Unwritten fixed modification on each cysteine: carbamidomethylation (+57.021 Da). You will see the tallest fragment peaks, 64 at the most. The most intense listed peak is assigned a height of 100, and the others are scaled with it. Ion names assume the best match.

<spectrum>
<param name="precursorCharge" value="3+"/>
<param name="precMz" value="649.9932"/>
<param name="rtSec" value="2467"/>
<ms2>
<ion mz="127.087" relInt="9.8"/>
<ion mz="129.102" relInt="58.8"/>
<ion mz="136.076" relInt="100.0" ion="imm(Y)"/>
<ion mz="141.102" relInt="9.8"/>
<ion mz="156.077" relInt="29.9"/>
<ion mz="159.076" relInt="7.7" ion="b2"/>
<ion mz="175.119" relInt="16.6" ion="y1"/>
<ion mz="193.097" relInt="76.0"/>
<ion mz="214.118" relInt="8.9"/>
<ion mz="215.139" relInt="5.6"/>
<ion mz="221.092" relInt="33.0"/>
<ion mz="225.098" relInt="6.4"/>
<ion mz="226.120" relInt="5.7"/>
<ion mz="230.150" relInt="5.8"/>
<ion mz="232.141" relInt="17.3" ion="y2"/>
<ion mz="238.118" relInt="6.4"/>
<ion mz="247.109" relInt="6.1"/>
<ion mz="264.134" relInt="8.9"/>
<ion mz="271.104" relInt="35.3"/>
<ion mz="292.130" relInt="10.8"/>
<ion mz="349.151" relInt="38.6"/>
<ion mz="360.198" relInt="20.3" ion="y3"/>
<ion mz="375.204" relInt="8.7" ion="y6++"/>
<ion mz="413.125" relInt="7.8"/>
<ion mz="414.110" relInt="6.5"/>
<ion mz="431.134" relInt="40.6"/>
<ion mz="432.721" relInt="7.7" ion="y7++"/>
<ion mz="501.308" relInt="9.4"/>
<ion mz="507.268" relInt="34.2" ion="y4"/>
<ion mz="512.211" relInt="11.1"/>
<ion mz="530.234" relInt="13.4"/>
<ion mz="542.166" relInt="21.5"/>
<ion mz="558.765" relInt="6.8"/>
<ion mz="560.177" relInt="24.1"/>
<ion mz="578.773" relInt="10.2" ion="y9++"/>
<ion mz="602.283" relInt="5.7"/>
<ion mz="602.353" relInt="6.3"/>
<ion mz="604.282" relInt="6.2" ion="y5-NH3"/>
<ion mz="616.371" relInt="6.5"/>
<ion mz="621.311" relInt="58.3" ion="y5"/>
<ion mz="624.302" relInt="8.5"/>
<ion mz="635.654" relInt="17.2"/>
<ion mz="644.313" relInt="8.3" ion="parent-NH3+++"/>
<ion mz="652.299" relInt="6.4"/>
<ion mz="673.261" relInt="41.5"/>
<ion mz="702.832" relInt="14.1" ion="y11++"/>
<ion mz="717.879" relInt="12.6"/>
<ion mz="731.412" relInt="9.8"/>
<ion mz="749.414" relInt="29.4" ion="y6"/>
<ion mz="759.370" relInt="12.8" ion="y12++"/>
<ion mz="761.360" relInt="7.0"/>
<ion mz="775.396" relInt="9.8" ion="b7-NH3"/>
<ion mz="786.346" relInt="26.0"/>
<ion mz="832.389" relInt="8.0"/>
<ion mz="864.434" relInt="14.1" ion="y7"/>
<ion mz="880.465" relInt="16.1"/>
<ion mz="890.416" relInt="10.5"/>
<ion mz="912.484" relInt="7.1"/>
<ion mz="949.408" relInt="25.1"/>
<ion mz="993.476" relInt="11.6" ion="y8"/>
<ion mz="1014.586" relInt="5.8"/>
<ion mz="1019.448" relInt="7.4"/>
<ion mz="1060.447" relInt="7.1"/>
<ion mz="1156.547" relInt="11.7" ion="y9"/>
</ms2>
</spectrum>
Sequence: TGTK[+43.0058]ITFYEDKNFQGR
Probability correct: 75%
Also possible: [+43.0058]-TGTKITFYEDKNFQGR, probability 10%; something unlisted, probability 15%
Protein: Gamma-crystallin S (CRYGS, P22914)
Location: 4-19
Taxon: Homo sapiens
Measured neutral mass: 1946.958 Da

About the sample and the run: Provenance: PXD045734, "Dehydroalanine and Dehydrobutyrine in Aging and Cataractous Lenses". Sample origin: Homo sapiens. enzyme=trypsin. The instrument was Q Exactive, and the fragmentation method was HCD.